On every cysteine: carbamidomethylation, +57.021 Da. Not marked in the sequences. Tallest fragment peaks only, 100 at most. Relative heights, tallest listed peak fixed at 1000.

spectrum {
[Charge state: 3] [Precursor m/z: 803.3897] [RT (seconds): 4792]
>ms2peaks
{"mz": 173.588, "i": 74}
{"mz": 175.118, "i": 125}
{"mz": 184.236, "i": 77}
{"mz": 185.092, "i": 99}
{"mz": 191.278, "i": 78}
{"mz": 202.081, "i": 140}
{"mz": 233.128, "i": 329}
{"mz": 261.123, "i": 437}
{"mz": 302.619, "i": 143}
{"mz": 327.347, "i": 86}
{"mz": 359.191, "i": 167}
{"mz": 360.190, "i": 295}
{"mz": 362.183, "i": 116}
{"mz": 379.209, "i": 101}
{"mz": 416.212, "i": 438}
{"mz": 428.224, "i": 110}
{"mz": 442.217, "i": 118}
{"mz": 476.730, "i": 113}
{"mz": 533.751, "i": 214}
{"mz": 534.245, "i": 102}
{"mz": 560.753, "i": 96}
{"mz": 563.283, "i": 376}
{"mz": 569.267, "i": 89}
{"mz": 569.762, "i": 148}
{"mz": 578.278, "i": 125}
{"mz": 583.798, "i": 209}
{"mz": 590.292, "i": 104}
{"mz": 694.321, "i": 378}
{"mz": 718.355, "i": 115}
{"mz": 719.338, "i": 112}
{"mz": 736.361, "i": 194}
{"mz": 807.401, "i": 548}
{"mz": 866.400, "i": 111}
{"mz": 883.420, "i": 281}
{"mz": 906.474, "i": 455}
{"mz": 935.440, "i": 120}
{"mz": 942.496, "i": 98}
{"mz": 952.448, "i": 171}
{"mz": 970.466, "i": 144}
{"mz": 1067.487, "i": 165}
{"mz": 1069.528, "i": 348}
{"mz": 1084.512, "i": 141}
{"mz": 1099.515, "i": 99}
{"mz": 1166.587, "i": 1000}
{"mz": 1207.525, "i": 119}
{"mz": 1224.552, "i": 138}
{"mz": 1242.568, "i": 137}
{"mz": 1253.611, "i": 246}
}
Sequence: QLHLDEFSNASPYVIMFGPDK
Estimated confidence: very high, 99%
Modifications: none | Monoisotopic mass: 2407.1518 Da | Precursor mass error: -1.9 ppm | Intensity explained: 87% | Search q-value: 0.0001 | Protein: Calnexin (ASPBRDRAFT_27695, A0A1L9USY7) | Taxon: Aspergillus brasiliensis | Order taken from the database: Q1-H3, L4-E6, P19-K21
Peak identities: 185.092 int(SP); 202.081 int(SN); 233.128 int(PY-CO); 261.123 int(PY); 359.191 y3; 360.190 int(PYV); 362.183 b3-NH3; 379.209 b3; 416.212 y4; 442.217 b7²⁺; 476.730 b8-H2O²⁺; 533.751 b9-H2O²⁺; 534.245 b9-NH3²⁺; 563.283 y5; 569.267 b10-H2O²⁺; 569.762 b10-NH3²⁺; 578.278 b10²⁺; 583.798 y10²⁺; 590.292 b5-NH3; 694.321 y6; 718.355 b6-H2O; 719.338 b6-NH3; 736.361 b6; 807.401 y7; 866.400 b7-NH3; 883.420 b7; 906.474 y8; 952.448 b8-H2O; 970.466 b8; 1067.487 b9-NH3; 1069.528 y9; 1084.512 b9; 1166.587 y10; 1224.552 b11-H2O; 1242.568 b11; 1253.611 y11

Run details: The sample material stems from Aspergillus brasiliensis CBS 101740. The sample: strain: CBS 101740; material: conidia; treatment: untreated control; dose: 0 J/cm2. Digestion: trypsin. MS used: Q Exactive HF.